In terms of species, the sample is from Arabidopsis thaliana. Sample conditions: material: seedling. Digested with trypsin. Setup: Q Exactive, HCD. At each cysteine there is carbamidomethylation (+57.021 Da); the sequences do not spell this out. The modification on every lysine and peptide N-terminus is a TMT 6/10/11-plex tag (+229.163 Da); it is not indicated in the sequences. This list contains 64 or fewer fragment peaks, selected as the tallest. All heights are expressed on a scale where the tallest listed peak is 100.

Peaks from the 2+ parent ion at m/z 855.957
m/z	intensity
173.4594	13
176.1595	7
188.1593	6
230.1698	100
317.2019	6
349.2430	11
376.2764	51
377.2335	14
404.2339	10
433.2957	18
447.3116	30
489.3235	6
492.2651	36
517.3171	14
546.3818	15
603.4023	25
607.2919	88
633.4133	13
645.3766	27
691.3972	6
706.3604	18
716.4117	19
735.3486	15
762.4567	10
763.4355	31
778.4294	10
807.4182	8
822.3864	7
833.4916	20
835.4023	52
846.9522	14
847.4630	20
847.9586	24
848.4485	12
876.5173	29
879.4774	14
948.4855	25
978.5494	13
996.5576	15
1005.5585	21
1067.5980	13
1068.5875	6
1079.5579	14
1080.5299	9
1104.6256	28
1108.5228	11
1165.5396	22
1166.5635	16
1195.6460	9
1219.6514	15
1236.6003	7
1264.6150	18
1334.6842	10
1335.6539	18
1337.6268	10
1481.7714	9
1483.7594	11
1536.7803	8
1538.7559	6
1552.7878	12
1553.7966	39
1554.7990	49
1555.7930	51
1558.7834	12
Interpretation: FDDVELCGVAK, 0.99
Molecular formula: C70[13C]8H125N15[15N]2O23S | Explained intensity: 54% | Bonds covered: 10 of 10 | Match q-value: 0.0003 | Residues the ladder does not order: none
Ion assignments: 230.1698 is whole tag; 349.2430 is a1; 376.2764 is y1; 377.2335 is b1; 447.3116 is y2; 492.2651 is b2; 546.3818 is y3; 603.4023 is y4; 607.2919 is b3; 706.3604 is b4; 763.4355 is y5; 835.4023 is b5; 846.9522 is prec-H2O(2+); 876.5173 is y6; 948.4855 is b6; 1005.5585 is y7; 1080.5299 is a7; 1104.6256 is y8; 1108.5228 is b7; 1165.5396 is b8; 1219.6514 is y9; 1264.6150 is b9; 1334.6842 is y10; 1335.6539 is b10